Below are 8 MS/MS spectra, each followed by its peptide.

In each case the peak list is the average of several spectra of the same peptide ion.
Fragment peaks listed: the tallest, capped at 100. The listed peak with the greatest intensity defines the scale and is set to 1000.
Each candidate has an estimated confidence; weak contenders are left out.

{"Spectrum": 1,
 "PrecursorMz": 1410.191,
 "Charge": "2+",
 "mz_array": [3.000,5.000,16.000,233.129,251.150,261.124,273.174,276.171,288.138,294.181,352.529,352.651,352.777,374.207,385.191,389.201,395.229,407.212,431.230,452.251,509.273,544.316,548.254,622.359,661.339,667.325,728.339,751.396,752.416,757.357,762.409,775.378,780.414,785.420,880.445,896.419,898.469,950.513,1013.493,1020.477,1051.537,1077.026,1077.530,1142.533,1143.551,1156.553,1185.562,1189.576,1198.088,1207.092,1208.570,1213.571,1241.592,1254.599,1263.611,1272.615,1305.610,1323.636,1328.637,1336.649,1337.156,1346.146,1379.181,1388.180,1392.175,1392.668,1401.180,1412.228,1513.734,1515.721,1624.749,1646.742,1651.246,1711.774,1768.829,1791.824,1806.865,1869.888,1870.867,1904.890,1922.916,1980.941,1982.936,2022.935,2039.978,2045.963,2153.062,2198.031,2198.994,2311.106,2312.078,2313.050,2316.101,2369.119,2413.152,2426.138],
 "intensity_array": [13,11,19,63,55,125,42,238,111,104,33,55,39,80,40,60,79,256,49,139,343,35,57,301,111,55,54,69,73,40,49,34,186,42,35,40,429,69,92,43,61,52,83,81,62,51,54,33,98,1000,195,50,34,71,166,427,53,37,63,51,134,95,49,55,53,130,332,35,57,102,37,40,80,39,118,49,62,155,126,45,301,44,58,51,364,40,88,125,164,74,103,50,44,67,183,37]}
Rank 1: FKMPYIGLTGSYRYEDFELGGTFK
Reliability: 99%
Calculated monoisotopic mass: 2818.3676 Da
Cleavages seen: 22 of 23
Source protein: Protease 7 (ompT, P09169)
Explained peaks:
294.181,y2
395.229,y3
452.251,y4
509.273,y5
622.359,y6
751.396,y7
898.469,y8
1013.493,y9
1142.533,y10
1305.610,y11
1624.749,y13
1711.774,y14
1768.829,y15
1869.888,y16
1982.936,y17
2039.978,y18
1020.477,y18²⁺
2153.062,y19
1077.026,y19²⁺
2316.101,y20
2413.152,y21
1207.092,y21²⁺
1272.615,y22²⁺
1336.649,y23²⁺
276.171,b2
407.212,b3
667.325,b5
780.414,b6
950.513,b8
1806.865,b15
2198.031,b18
2311.106,b19
1263.611,b22²⁺
1337.156,b23²⁺
880.445,y8-H2O
2022.935,y18-NH3
1198.088,y21-H2O²⁺
389.201,b3-H2O
762.409,b6-H2O
1904.890,b16-NH3
1254.599,b22-H2O²⁺
1328.637,b23-NH3²⁺
752.416,a6
1401.180,p-H2O²⁺
233.129,int(PY-CO)
261.124,int(PY)
374.207,int(PYI)
431.230,int(PYIG)
544.316,int(PYIGL)
1077.530,y19²⁺ M+1
1143.551,y10 M+1
1870.867,y16 M+1
2312.078,b19 M+1
2313.050,b19 M+2

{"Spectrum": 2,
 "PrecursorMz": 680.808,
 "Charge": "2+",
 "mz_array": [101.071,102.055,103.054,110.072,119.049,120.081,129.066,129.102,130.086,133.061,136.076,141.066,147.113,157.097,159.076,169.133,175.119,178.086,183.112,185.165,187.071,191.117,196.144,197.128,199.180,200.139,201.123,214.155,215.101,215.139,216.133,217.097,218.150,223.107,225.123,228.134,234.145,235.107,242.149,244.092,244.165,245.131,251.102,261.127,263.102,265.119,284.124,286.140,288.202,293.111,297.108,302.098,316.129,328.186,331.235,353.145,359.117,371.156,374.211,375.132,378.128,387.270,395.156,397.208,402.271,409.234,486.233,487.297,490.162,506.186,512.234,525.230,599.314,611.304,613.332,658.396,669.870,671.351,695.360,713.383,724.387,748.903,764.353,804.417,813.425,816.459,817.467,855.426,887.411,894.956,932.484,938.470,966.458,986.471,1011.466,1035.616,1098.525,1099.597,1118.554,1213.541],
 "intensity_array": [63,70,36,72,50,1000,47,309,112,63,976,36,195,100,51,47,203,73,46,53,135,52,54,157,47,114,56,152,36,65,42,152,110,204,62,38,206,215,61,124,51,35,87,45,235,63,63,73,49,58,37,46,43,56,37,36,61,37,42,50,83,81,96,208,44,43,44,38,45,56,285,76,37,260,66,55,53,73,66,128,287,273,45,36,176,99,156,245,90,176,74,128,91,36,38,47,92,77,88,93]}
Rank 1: FDDQMLVDYSK
Reliability: 99%
Calculated monoisotopic mass: 1359.6017 Da
Cleavages seen: 10 of 10
Source protein: Glucose-6-phosphate isomerase (pgi, P0A6T1)
Explained peaks:
147.113,y1
234.145,y2
397.208,y3
512.234,y4
611.304,y5
724.387,y6
855.426,y7
1213.541,y10
263.102,b2
378.128,b3
506.186,b4
129.102,y1-H2O
130.086,y1-NH3
216.133,y2-H2O
966.458,y8-NH3
235.107,a2
215.101,int(VD)
223.107,int(YS-CO)
244.092,int(DQ)
245.131,int(ML)
251.102,int(YS)
328.186,int(LVD)
359.117,int(DDQ)
375.132,int(DQM)
490.162,int(DDQM)
101.071,imm Q
120.081,imm F
136.076,imm Y

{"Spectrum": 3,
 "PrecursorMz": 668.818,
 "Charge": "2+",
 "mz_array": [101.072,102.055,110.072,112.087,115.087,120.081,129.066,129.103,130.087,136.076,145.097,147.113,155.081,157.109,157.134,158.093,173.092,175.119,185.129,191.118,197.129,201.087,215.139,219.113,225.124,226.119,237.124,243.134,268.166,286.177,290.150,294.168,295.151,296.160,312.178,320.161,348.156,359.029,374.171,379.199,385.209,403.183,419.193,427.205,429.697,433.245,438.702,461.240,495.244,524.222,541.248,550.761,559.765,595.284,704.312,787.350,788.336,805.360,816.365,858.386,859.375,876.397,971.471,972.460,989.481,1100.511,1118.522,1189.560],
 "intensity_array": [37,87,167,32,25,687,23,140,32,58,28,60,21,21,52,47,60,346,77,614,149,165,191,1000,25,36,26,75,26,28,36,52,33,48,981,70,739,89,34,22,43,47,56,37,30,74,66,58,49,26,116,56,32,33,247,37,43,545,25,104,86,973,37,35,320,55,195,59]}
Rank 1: FAEIATYNDHR
Reliability: 99%
Calculated monoisotopic mass: 1335.6208 Da
Cleavages seen: 10 of 10
Source protein: 3-phosphoshikimate 1-carboxyvinyltransferase (aroA, P0A6D3)
Explained peaks:
175.119,y1
312.178,y2
427.205,y3
541.248,y4
704.312,y5
805.360,y6
403.183,y6²⁺
876.397,y7
438.702,y7²⁺
989.481,y8
495.244,y8²⁺
1118.522,y9
559.765,y9²⁺
1189.560,y10
595.284,y10²⁺
219.113,b2
348.156,b3
461.240,b4
157.109,y1-H2O
158.093,y1-NH3
294.168,y2-H2O
295.151,y2-NH3
524.222,y4-NH3
787.350,y6-H2O
788.336,y6-NH3
858.386,y7-H2O
859.375,y7-NH3
429.697,y7-H2O²⁺
971.471,y8-H2O
972.460,y8-NH3
1100.511,y9-H2O
550.761,y9-H2O²⁺
191.118,a2
320.161,a3
433.245,a4
145.097,int(AT-CO)
155.081,int(AT-H2O)
157.134,int(IA-CO)
173.092,int(AT)
185.129,int(IA)
201.087,int(AE)
215.139,int(EI-CO)
225.124,int(EI-H2O)
243.134,int(EI)
268.166,int(IAT-H2O)
286.177,int(IAT)
385.209,int(AEIA)
102.055,imm E
110.072,imm H
112.087,imm R-NH3
120.081,imm F
136.076,imm Y

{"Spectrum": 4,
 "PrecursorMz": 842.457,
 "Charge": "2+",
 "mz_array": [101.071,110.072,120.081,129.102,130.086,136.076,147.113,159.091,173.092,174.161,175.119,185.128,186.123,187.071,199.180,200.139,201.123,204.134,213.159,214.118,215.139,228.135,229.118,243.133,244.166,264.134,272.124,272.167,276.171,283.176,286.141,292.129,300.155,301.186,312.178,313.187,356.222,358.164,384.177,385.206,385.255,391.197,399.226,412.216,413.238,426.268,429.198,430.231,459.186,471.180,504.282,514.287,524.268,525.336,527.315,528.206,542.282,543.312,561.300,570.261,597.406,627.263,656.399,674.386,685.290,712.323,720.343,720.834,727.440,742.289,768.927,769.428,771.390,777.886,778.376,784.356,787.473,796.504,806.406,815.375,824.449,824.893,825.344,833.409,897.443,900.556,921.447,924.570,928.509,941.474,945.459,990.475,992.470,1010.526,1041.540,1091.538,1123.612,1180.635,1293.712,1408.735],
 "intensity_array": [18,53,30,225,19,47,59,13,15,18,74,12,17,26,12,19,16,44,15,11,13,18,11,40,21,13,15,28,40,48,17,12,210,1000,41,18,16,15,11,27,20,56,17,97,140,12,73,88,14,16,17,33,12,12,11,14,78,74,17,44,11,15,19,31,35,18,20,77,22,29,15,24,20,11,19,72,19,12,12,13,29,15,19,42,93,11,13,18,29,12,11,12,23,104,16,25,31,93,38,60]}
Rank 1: FKDLGLLIVDEEHR
Reliability: 99%
Calculated monoisotopic mass: 1682.8992 Da
Cleavages seen: 12 of 13
Source protein: Transcription-repair-coupling factor (mfd, P30958)
Explained peaks:
175.119,y1
312.178,y2
570.261,y4
685.290,y5
784.356,y6
897.443,y7
1010.526,y8
1123.612,y9
1180.635,y10
1293.712,y11
1408.735,y12
768.927,y13²⁺
276.171,b2
391.197,b3
504.282,b4
561.300,b5
674.386,b6
787.473,b7
900.556,b8
286.141,int(DLG)
399.226,int(DLGL)
110.072,imm H
120.081,imm F
313.187,y2 M+1
769.428,y13²⁺ M+1

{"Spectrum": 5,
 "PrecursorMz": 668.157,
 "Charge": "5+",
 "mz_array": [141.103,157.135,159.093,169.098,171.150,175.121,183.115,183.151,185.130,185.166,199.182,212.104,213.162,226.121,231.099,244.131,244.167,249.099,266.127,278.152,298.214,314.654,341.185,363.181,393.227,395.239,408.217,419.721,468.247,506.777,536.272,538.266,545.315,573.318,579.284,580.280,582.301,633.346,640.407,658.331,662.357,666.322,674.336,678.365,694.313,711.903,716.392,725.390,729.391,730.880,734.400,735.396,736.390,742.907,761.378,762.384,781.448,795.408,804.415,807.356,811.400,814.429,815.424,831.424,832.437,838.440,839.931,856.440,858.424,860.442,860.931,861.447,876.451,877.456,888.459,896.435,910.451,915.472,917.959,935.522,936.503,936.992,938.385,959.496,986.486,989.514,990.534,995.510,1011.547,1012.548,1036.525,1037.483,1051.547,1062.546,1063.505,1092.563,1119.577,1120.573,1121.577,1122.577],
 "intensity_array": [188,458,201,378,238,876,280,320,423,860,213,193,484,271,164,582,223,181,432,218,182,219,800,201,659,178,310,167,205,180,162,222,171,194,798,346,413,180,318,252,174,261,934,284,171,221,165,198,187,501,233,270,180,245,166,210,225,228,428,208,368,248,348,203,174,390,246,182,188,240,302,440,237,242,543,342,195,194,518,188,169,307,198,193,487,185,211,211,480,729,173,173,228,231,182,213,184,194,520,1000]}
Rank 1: FPNKIINIHHSFLPAFIGARPYHQAYER
Reliability: 90%
Calculated monoisotopic mass: 3335.7469 Da
Cleavages seen: 9 of 27
Source protein: Formyltetrahydrofolate deformylase (purU, P37051)
Explained peaks:
175.121,y1
538.266,y4
666.322,y5
1063.505,y8
674.336,y11²⁺
730.880,y12²⁺
804.415,y13²⁺
839.931,y14²⁺
888.459,y15²⁺
781.448,b13²⁺
795.408,y13-H2O²⁺
831.424,y14-NH3²⁺
1121.577,y19-H2O²⁺
716.392,b12-NH3²⁺

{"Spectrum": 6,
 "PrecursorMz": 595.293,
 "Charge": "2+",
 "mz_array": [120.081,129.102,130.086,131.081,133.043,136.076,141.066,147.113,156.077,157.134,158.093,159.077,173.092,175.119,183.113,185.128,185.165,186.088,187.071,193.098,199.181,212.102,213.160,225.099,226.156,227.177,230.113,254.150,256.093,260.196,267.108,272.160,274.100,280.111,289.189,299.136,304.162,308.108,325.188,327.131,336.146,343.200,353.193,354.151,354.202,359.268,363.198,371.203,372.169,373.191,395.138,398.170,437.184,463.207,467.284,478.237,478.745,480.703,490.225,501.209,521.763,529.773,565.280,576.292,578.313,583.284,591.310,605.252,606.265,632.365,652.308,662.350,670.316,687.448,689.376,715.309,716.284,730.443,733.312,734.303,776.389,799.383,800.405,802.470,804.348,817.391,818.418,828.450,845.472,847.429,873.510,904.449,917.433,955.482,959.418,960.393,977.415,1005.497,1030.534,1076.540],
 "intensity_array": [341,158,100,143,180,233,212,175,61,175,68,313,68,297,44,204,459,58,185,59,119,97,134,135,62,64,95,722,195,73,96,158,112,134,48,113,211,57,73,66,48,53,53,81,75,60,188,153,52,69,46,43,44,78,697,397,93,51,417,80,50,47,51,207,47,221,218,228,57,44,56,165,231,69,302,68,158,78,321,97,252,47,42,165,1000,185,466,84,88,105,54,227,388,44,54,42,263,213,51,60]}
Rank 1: FSHEILC[Carbamidomethyl]QR
Reliability: 99%
Calculated monoisotopic mass: 1188.5710 Da
Cleavages seen: 7 of 8
Explained peaks:
175.119,y1
463.207,y3
576.292,y4
689.376,y5
818.418,y6
955.482,y7
478.237,y7²⁺
521.763,y8²⁺
372.169,b3
501.209,b4
158.093,y1-NH3
800.405,y6-H2O
354.151,b3-H2O
120.081,imm F
133.043,imm C(cam)
478.745,y7²⁺ M+1

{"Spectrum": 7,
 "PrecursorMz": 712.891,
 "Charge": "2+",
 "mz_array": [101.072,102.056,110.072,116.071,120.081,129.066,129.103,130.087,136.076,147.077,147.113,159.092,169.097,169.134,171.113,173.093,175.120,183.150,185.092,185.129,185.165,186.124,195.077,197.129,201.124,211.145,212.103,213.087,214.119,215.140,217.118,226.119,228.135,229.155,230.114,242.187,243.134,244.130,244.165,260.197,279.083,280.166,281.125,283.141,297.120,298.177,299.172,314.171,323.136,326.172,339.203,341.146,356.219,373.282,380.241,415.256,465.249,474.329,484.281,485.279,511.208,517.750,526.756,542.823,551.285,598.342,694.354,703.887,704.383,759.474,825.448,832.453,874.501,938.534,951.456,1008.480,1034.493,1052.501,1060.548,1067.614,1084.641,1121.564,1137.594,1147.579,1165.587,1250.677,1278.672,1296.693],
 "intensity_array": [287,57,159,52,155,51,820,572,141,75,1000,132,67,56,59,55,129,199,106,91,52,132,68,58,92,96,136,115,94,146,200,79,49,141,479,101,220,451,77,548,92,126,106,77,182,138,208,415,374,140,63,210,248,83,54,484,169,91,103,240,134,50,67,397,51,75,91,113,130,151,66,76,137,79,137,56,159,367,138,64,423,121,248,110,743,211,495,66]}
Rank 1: E[Glu->pyro-Glu]TQPIDRETLLK
Reliability: 99%
Calculated monoisotopic mass: 1423.7671 Da
Cleavages seen: 8 of 11
Source protein: Protein YciN (yciN, P0AB61)
Explained peaks:
147.113,y1
260.197,y2
373.282,y3
474.329,y4
759.474,y6
380.241,y6²⁺
874.501,y7
1084.641,y9
542.823,y9²⁺
213.087,b2
341.146,b3
551.285,b5
951.456,b8
1052.501,b9
526.756,b9²⁺
1165.587,b10
1278.672,b11
129.103,y1-H2O
130.087,y1-NH3
242.187,y2-H2O
1067.614,y9-NH3
598.342,y10-NH3²⁺
195.077,b2-H2O
323.136,b3-H2O
1034.493,b9-H2O
517.750,b9-H2O²⁺
1147.579,b10-H2O
185.092,a2
1137.594,a10
1250.677,a11
703.887,p-H2O²⁺
704.383,p-NH3²⁺
183.150,int(PI-CO)
197.129,int(TL-H2O)
211.145,int(PI)
212.103,int(TQ-H2O)
215.140,int(TL)
226.119,int(QP)
230.114,int(TQ)
326.172,int(PID)
339.203,int(QPI)
101.072,imm Q
102.056,imm E

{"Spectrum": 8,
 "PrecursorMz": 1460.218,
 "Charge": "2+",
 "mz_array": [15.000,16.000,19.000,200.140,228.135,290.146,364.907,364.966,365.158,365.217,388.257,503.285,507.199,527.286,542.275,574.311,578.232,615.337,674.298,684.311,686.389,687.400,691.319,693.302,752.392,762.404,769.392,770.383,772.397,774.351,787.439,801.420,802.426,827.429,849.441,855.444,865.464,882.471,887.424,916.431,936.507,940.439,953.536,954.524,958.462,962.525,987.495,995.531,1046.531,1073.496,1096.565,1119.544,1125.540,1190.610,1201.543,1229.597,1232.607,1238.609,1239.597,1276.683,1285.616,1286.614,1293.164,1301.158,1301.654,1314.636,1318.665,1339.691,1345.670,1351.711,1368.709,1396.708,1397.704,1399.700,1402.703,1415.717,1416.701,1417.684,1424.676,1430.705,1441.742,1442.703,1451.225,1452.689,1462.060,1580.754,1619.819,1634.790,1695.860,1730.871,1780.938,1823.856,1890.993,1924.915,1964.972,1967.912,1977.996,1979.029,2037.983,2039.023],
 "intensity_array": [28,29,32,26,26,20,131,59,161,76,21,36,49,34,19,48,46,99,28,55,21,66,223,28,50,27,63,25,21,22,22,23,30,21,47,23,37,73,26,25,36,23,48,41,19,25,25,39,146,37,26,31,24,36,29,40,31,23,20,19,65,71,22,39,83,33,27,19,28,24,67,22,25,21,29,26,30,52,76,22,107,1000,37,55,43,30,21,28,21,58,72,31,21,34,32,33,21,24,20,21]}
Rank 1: FHAGQEVLLTGWGVGENHWGGLAEQAR
Reliability: 90%
Calculated monoisotopic mass: 2918.4212 Da
Cleavages seen: 13 of 26
Source protein: Probable acrylyl-CoA reductase AcuI (acuI, P26646)
Explained peaks:
574.311,y5
687.400,y6
801.420,y8
987.495,y9
1238.609,y11
1424.676,y13
1580.754,y15
1823.856,y17
1924.915,y18
2037.983,y19
1125.540,y21²⁺
769.392,b7
882.471,b8
995.531,b9
1096.565,b10
1339.691,b12
1396.708,b13
958.462,b18-NH3²⁺
1368.709,a13
1451.225,p-H2O²⁺
770.383,b7 M+1
1239.597,y11 M+1
1397.704,b13 M+1

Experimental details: This one is from Escherichia coli. Fragmented using HCD.